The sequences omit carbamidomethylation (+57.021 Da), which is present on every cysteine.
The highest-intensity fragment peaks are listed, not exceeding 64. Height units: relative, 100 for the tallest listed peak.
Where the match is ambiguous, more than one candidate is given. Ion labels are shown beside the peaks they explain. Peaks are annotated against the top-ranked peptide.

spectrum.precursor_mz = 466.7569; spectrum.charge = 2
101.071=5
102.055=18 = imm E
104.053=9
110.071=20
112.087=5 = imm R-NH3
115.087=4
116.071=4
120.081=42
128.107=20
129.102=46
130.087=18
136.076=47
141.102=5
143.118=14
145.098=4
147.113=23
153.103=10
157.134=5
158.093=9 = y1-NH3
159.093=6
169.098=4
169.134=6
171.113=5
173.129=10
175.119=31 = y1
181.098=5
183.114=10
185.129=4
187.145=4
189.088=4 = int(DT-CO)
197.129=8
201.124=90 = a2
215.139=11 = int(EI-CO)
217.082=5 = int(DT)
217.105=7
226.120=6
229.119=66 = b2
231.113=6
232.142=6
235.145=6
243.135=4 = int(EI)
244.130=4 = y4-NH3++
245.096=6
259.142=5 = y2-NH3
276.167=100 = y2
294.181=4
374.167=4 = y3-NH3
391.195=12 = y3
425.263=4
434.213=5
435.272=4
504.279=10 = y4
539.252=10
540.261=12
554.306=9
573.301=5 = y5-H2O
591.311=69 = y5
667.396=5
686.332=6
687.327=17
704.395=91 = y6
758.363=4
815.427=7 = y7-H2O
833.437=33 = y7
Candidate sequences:
1. VEISLDTR	almost certain, 99%
Mods: none; Formula: C39H69N11O15; Monoisotopic mass: 931.4975 Da; Mass error: +1.9 ppm; Intensity explained: 56%; Cleavages seen: 7 of 7; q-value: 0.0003; Taxon: Bombyx mori; Measured neutral mass: 931.499 Da; Order taken from the database: none

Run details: Sample organism: Bombyx mori. The sample: material: whole animal; time: pupa, day 3 post-pupation; stage: pupa. For digestion, trypsin was used. Peptides were fragmented with HCD and the spectra were recorded on Orbitrap Exploris 480.